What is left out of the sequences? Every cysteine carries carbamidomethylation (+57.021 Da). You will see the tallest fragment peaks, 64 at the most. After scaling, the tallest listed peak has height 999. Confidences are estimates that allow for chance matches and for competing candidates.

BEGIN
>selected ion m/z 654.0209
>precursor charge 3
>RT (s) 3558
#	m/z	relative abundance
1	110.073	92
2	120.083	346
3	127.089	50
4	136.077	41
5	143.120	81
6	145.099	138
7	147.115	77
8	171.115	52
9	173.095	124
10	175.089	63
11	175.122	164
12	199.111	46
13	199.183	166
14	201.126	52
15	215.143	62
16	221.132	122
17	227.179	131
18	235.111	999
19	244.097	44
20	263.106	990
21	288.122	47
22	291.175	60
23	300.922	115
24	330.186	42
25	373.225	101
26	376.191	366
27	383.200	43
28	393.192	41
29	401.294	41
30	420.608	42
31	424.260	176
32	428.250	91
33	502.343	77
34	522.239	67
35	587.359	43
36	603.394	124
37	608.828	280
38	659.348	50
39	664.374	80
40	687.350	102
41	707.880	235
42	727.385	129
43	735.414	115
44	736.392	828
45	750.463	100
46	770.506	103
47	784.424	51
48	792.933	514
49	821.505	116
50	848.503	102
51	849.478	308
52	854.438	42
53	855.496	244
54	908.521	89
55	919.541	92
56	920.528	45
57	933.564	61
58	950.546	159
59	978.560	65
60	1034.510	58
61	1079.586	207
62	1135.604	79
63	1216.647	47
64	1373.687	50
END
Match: DFLLGPTHEEAFTTLIR
ID confidence: 99%
Molecular formula: C90H138N22O27; Calculated mass: 1959.0102 Da; Explained intensity: 70%; Backbone bonds with an ion: 14 of 16; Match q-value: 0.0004; Measured neutral mass: 1959.041 Da; Order not shown by the fragments: D1-F2
Labelled peaks:
| m/z | ion |
|---|---|
| 110.073 | imm. H |
| 120.083 | imm. F |
| 143.120 | int LG-CO |
| 171.115 | int LG |
| 175.122 | y_1 |
| 199.111 | int PT |
| 199.183 | int LL-CO |
| 215.143 | int TL |
| 227.179 | int LL |
| 235.111 | a_2 |
| 263.106 | b_2 |
| 376.191 | b_3 |
| 393.192 | int GPTH |
| 401.294 | y_3 |
| 502.343 | y_4 |
| 603.394 | y_5 |
| 608.828 | y_10++ |
| 659.348 | y_11++ |
| 707.880 | y_12++ |
| 727.385 | y_13-H2O++ |
| 736.392 | y_13++ |
| 750.463 | y_6 |
| 784.424 | y_14-NH3++ |
| 792.933 | y_14++ |
| 821.505 | y_7 |
| 849.478 | y_15++ |
| 950.546 | y_8 |
| 1079.586 | y_9 |
| 1216.647 | y_10 |

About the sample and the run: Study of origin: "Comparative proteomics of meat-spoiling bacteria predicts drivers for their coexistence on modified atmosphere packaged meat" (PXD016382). Sample conditions: material: bacterial cells; medium: meat simulation medium; time: exponential growth phase. Enzyme: trypsin. Instrument: Q Exactive HF-X (fragmentation by HCD).